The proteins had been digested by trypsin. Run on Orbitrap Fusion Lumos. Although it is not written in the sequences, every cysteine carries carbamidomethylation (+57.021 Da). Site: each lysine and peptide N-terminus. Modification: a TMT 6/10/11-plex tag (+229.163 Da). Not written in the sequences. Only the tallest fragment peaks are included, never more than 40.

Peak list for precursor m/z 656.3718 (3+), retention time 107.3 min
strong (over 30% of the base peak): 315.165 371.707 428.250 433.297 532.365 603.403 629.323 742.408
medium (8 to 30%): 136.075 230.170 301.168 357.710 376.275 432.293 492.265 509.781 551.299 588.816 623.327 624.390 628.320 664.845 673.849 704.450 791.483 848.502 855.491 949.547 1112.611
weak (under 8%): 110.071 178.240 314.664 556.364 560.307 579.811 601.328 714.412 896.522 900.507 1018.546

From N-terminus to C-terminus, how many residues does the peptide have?
14 residues long.

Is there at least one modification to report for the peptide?
No, none.

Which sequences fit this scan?
FDHILYTGSTAVGK
Chance of being right: 99%

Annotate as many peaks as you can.
376.275 (y1) | 433.297 (y2) | 532.365 (y3) | 603.403 (y4) | 704.450 (y5) | 791.483 (y6) | 848.502 (y7) | 949.547 (y8) | 1112.611 (y9) | 492.265 (b2) | 629.323 (b3) | 315.165 (b3++) | 742.408 (b4) | 371.707 (b4++) | 855.491 (b5) | 428.250 (b5++) | 1018.546 (b6) | 509.781 (b6++) | 560.307 (b7++) | 588.816 (b8++) | 551.299 (b7-H2O++) | 579.811 (b8-H2O++) | 623.327 (b9-H2O++) | 673.849 (b10-H2O++) | 601.328 (a3) | 714.412 (a4) | 110.071 (imm(H)) | 136.075 (imm(Y)) | 230.170 (cleaved tag)

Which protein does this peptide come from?
Aldehyde dehydrogenase (ALDH3A2, A0ABI7XY13), residues 178 to 191.

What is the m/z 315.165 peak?
It is b3++ at m/z 315.165: the first 3 residues (FDH), charge 2+.

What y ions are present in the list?
y1, y2, y3, y4, y5, y6, y7, y8 and y9.